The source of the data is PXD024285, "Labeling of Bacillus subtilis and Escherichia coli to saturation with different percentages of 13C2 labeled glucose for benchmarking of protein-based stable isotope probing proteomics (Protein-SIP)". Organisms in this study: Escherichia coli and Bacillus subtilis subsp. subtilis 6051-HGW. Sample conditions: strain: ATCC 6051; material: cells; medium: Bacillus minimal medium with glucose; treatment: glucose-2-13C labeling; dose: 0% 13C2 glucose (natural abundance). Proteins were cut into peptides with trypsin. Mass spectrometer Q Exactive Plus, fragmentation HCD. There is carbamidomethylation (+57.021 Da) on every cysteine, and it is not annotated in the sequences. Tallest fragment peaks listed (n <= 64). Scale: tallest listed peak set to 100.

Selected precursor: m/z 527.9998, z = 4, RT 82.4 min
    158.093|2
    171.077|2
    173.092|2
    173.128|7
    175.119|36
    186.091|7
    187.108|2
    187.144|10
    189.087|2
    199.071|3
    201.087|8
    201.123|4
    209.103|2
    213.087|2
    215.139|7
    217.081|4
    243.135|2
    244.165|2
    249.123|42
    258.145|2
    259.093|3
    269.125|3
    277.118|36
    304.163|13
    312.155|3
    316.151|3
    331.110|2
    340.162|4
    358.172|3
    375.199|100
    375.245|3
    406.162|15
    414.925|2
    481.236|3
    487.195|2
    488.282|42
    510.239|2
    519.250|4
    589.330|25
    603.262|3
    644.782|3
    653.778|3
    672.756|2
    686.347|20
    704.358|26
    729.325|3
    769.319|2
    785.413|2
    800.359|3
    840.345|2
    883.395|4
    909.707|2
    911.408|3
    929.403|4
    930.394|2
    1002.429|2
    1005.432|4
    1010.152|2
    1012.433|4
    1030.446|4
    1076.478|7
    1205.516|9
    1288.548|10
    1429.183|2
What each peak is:
ion	m/z
y_1+ +R	175.119
y_2+ +E	304.163
y_3+ +A	375.199
y_4+ +I	488.282
y_5+ +T	589.330
y_6+ +D	704.358
b_2+ +FE	277.118
b_3+ +E	406.162
b_4+ +L	519.250
b_8+	1005.432
b_9+ +A	1076.478
b_10+ +E	1205.516
b_10++	603.262
b_11++ +T	653.778
y_1-NH3+	158.093
y_3-NH3+	358.172
y_6-H2O+	686.347
y_7-H2O+	785.413
b_11-H2O+	1288.548
b_11-H2O++	644.782
a_2+	249.123
int. AE-CO	173.092
int. TV-CO	173.128
int. TI-CO	187.144
int. DT-CO	189.087
int. DT-H2O	199.071
int. AE	201.087
int. TV	201.123
int. HA	209.103
int. TI	215.139
int. DT	217.081
int. EL	243.135
int. EE	259.093
int. TVD	316.151
int. YDHA	487.195
Rank 1: FEELYDHAAETVDTIAER (prob. 0.99)
Calculated monoisotopic mass: 2107.9698 Da
Error: +0.1 ppm
Explained intensity: 85%
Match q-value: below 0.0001
Precursor neutral mass: 2107.970 Da
Residues the ladder does not order: F1-E2, Y5-A8